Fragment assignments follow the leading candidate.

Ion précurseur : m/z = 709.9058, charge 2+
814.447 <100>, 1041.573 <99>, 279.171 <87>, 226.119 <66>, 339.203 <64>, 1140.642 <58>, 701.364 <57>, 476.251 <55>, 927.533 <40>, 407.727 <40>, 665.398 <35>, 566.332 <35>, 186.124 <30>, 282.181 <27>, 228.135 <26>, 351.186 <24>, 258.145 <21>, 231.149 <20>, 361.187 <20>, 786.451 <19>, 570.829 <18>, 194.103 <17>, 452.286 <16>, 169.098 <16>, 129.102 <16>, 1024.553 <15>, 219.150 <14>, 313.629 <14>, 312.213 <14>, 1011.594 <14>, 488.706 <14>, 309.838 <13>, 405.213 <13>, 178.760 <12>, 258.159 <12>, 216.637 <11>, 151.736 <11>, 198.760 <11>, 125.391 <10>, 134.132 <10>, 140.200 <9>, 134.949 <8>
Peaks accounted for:
279.171  y2
258.145  b2
476.251  b4
701.364  b6
351.186  b6^2
814.447  b7
407.727  b7^2
927.533  b8
1041.573  b9
1140.642  b10
570.829  b10^2
1024.553  b9-NH3
786.451  a7
226.119  PQ internal
228.135  IN internal
339.203  PQL internal
361.187  NVF internal
452.286  PQLI internal
566.332  PQLIN internal
665.398  PQLINV internal
Proposed peptide: KEAFPQLINVFL (99%)
PTMs: none; Theoretical neutral mass: 1417.7969 Da; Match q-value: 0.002; Observed mass: 1417.797 Da

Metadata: Sample origin: Caenorhabditis elegans. Digest: chymotrypsin.